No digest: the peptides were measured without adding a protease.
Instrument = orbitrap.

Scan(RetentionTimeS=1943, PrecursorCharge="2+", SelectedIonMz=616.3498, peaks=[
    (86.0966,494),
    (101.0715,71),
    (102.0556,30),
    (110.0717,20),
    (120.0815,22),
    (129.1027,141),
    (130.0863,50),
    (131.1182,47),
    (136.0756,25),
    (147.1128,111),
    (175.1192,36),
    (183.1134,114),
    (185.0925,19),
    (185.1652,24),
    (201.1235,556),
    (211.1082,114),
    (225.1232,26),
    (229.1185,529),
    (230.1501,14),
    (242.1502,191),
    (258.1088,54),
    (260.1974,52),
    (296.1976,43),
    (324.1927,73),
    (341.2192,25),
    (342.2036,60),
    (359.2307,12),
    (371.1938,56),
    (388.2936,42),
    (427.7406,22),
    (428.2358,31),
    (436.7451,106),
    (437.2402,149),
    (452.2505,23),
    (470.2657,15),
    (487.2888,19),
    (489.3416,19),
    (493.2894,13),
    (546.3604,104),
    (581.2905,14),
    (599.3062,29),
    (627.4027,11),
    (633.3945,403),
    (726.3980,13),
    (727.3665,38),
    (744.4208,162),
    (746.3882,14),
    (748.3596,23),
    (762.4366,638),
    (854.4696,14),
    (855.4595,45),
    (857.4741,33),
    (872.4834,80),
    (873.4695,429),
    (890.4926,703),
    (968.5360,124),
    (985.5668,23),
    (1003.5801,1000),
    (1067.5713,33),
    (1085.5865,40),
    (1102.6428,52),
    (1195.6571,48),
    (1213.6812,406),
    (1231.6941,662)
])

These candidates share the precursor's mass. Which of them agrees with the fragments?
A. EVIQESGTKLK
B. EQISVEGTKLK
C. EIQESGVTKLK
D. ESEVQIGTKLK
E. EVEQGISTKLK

The answer is A, EVIQESGTKLK. Matched b and y ions by option: 15 for A, 9 for B, 7 for C, 7 for D and 8 for E.

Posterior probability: 0.99
Explained peaks:
147.1128: y1
260.1974: y2
388.2936: y3
489.3416: y4
546.3604: y5
633.3945: y6
762.4366: y7
890.4926: y8
1003.5801: y9
1102.6428: y10
229.1185: b2
342.2036: b3
470.2657: b4
599.3062: b5
1085.5865: b10
129.1027: y1-H2O
130.0863: y1-NH3
744.4208: y7-H2O
872.4834: y8-H2O
873.4695: y8-NH3
436.7451: y8-H2O^2
437.2402: y8-NH3^2
985.5668: y9-H2O
493.2894: y9-H2O^2
211.1082: b2-H2O
324.1927: b3-H2O
452.2505: b4-H2O
581.2905: b5-H2O
1067.5713: b10-H2O
102.0556: a1
201.1235: a2
1231.6941: prec
230.1501: TK internal
242.1502: IQ internal
258.1088: QE internal
341.2192: VIQ internal
371.1938: IQE internal
86.0966: imm(L/I)
101.0715: imm(Q)